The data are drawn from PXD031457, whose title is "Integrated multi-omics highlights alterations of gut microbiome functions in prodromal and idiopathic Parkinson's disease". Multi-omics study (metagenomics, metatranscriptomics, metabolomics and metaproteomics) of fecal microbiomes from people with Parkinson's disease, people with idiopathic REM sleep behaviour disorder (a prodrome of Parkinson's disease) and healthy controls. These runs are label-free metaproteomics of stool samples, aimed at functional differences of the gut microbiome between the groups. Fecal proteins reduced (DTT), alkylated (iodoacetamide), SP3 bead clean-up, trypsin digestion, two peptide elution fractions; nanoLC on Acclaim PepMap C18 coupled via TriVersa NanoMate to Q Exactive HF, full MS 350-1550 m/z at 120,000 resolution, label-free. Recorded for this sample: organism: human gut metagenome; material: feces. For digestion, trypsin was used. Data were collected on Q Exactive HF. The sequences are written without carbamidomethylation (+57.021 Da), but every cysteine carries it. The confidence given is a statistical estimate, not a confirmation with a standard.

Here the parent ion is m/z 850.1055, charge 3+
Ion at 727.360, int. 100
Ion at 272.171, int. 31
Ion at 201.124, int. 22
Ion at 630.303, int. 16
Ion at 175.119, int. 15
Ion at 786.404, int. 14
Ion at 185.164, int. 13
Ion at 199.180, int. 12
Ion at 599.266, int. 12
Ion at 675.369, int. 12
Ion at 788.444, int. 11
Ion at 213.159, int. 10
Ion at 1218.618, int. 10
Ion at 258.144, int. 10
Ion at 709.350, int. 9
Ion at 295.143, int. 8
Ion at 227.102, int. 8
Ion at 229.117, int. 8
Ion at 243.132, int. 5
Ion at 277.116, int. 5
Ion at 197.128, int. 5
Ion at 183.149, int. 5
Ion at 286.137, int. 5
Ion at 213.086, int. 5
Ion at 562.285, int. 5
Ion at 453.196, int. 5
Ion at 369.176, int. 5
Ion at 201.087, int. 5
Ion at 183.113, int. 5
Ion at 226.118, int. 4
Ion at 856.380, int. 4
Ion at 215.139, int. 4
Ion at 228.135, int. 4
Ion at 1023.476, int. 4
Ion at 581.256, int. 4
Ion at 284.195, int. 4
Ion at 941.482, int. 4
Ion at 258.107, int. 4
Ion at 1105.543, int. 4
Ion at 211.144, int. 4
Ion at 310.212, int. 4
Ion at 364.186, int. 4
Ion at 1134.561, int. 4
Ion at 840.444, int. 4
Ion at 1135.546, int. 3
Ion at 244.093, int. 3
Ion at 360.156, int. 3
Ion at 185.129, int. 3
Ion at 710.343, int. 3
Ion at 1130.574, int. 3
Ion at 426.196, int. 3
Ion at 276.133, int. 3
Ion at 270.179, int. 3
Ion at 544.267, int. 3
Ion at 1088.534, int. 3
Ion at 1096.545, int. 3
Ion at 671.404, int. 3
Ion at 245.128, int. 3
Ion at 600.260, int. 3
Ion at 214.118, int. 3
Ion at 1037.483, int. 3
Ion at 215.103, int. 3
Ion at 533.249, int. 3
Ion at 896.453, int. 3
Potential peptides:
1. LIGVEYIISDDIFETLPPEEQK, probability 90%
Modified residues: none
Elemental formula: C117H182N24O39
Mass error: -1.9 ppm
Cleavages seen: 9 of 21
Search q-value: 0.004
What each peak is: {"int IS-H2O": 183.113, "int LP-CO": 183.149, "int TL-H2O": 197.128, "a2": 199.180, "int IS": 201.124, "int LP": 211.144, "int TL": 215.139, "int PE": 227.102, "int VE": 229.117, "int EQ": 258.107, "y2-NH3": 258.144, "int IGV": 270.179, "int FE": 277.116, "b3": 284.195, "int GVE": 286.137, "y6++": 364.186, "int PPEE": 453.196, "y4": 533.249, "int PPEEQ": 581.256, "y5": 630.303, "b6": 675.369, "y6-H2O": 709.350, "y6-NH3": 710.343, "y6": 727.360, "b7": 788.444, "y7": 840.444, "y8": 941.482, "b11": 1218.618}